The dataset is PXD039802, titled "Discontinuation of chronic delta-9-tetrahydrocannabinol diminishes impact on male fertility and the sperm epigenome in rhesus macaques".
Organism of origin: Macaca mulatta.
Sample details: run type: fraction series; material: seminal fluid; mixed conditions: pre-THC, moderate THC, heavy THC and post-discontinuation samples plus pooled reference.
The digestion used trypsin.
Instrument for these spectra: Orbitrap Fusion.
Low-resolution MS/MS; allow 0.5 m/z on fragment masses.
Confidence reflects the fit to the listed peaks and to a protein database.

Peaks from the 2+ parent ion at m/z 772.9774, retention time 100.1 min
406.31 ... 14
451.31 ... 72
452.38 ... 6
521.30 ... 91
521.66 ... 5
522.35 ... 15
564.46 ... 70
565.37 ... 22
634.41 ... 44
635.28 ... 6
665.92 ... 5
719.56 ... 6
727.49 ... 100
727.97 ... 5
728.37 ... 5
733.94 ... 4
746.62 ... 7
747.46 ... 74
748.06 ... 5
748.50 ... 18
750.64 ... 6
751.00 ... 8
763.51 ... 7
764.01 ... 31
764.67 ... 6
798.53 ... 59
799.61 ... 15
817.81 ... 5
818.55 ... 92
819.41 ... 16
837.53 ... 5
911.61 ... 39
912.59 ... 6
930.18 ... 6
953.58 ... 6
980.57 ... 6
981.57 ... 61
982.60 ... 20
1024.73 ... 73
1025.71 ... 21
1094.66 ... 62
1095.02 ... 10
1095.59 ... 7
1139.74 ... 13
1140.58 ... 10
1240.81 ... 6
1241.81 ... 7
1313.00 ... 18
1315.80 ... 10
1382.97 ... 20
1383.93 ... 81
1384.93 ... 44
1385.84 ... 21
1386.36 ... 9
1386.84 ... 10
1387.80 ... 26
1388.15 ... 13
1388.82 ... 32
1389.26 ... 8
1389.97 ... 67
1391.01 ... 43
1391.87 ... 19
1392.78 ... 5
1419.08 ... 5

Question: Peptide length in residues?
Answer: 8 residues.

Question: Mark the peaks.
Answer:
b_1	406.31
y_1	451.31
y_1 13C	452.38
b_2	521.30
y_2	564.46
y_2 13C	565.37
b_3	634.41
b_3 13C	635.28
a_4	719.56
y_3	727.49
b_4	747.46
prec-H2O²⁺	764.01
y_4	798.53
y_4 13C	799.61
b_5	818.55
b_5 13C	819.41
y_5	911.61
y_5 13C	912.59
a_6	953.58
b_6	981.57
b_6 13C	982.60
y_6	1024.73
y_6 13C	1025.71
b_7	1094.66
y_7	1139.74
y_7 13C	1140.58

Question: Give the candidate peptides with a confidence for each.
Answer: (+304.21)-TDILAYLK(+304.21)
Posterior probability: 99%

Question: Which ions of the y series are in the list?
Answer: y1, y2, y3, y4, y5, y6 and y7.

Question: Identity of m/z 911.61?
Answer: m/z: 911.61 | Ion: y_5 | Description: the last 5 residues (LAYLK), charge 1+

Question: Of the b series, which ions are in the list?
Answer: b1, b2, b3, b4, b5, b6 and b7.